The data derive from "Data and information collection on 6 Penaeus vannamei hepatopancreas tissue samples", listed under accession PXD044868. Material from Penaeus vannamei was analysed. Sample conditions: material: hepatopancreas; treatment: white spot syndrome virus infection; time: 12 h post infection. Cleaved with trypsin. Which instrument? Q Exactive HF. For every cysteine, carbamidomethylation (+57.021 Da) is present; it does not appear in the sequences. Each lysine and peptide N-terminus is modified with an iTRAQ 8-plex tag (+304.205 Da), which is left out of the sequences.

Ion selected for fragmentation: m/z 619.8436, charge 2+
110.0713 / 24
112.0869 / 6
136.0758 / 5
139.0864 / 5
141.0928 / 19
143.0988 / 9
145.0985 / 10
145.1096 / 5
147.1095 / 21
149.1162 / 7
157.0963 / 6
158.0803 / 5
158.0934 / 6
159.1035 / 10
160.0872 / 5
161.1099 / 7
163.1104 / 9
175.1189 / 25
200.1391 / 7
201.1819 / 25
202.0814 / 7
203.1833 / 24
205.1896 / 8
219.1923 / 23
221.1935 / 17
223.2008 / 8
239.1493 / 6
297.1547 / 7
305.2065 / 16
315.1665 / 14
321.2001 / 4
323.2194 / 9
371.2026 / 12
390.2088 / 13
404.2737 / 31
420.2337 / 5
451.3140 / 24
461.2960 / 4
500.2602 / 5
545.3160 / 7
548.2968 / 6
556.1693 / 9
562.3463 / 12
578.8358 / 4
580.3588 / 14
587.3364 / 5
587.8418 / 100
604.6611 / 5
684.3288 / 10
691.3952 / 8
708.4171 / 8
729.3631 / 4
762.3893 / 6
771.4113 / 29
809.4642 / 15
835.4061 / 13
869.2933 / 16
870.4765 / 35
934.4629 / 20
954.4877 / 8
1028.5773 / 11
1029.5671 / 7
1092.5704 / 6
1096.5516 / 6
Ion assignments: 175.1189 -> y1+ +R, 835.4061 -> y8+, 404.2737 -> b1+ +V, 461.2960 -> b2+ +G, 562.3463 -> b3+ +T, 158.0934 -> y1-NH3+, 587.8418 -> precursor-CH4SO++, 112.0869 -> immonium R-NH3
Candidate: VGTIGGM[Oxidation]QR
Estimated confidence: 0.45
Runners-up: anything else, 0.55
Precursor neutral mass: 1237.673 Da